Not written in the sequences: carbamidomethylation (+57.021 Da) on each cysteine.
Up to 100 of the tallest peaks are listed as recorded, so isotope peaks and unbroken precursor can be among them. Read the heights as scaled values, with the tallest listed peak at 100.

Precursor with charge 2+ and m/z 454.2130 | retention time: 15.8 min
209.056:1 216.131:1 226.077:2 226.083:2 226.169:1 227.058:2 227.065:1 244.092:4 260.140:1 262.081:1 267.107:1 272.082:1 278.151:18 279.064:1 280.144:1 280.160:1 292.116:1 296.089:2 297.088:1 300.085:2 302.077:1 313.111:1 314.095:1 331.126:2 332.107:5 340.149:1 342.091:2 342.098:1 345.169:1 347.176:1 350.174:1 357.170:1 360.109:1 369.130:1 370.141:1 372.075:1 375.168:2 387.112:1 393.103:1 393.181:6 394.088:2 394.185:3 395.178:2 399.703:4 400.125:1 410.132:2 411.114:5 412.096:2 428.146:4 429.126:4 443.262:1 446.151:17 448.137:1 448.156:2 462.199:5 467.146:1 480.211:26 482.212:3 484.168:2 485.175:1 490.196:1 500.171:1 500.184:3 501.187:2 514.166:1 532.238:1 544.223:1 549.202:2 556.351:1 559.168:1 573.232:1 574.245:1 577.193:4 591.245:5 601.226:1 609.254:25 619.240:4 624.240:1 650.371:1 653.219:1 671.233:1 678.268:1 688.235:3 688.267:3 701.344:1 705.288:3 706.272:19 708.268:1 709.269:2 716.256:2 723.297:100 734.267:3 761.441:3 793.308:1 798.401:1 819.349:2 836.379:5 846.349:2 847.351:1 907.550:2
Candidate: AINESDMK
Chance of being right: 0.99
Formula: C36H62N10O15S; Monoisotopic mass: 906.4117 Da; Error: -0.3 ppm; Matched intensity: 67%; Bond coverage: 6 of 7; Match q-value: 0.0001; Protein: Glutamine synthetase (glnA, A0A0H3C9D7); Position in protein: 61-68; Species: Caulobacter vibrioides; Neutral mass: 906.411 Da; Residues whose order the peaks leave open: M7-K8
Peak annotations: 278.151 [y(2)], 393.181 [y(3)], 480.211 [y(4)], 609.254 [y(5)], 723.297 [y(6)], 836.379 [y(7)], 260.140 [y(2)-H2O], 375.168 [y(3)-H2O], 462.199 [y(4)-H2O], 591.245 [y(5)-H2O], 705.288 [y(6)-H2O], 706.272 [y(6)-NH3], 819.349 [y(7)-NH3], 226.083 [int. NE-H2O], 244.092 [int. NE], 314.095 [int. ESD-H2O], 331.126 [int. NES], 332.107 [int. ESD], 446.151 [int. NESD], 394.185 [y(3) M+1]

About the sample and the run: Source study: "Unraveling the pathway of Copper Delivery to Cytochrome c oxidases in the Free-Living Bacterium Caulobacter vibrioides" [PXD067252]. This one is from Caulobacter vibrioides NA1000. Experimental condition: strain: NA1000; material: whole cells. Enzyme: trypsin. The mass spectrometer was timsTOF Pro.